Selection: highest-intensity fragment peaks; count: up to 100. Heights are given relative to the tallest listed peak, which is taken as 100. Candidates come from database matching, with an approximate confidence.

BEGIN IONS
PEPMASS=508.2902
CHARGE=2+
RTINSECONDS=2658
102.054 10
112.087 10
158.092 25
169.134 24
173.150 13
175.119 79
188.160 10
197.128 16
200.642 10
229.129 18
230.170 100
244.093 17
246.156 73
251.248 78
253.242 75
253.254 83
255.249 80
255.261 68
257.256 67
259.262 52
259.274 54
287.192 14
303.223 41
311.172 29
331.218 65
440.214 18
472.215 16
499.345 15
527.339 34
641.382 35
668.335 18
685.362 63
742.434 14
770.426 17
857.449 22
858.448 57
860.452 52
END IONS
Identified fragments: 175.12 [y1 +R] | 246.16 [y2 +A] | 685.36 [y6] | 331.22 [b1 +[TMT6plex]-T] | 527.34 [b3 +PV] | 641.38 [b4 +N] | 770.43 [b5 +E] | 158.09 [y1-NH3] | 229.13 [y2-NH3] | 472.22 [y4-NH3] | 668.34 [y6-NH3] | 303.22 [a1] | 499.35 [a3] | 742.43 [a5] | 311.17 [int PVN] | 440.21 [int PVNE] | 102.05 [immonium E] | 112.09 [immonium R-NH3] | 230.17 [cleaved tag]
Leading candidate: [TMT6plex]-TPVNEAR [probable]
Mass error: -0.2 ppm; From protein: Contactin 1 (MGAL_10B053226, A0A8B6GW36); Residues: 758-764; Taxon: Mytilus galloprovincialis; Observed mass: 1014.566 Da; Stretches of unproven order: P2-V3

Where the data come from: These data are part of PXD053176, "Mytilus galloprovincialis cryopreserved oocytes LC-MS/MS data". Sample origin: Mytilus galloprovincialis. Sample conditions: material: oocytes; multiplexed conditions: seawater control, DMSO 1.5 M, ethylene glycol 1.5 M, each cryoprotectant with flash freezing or monitored slow freezing; fraction: 2. Proteins were cut into peptides with trypsin. Source instrument: LTQ Orbitrap Elite.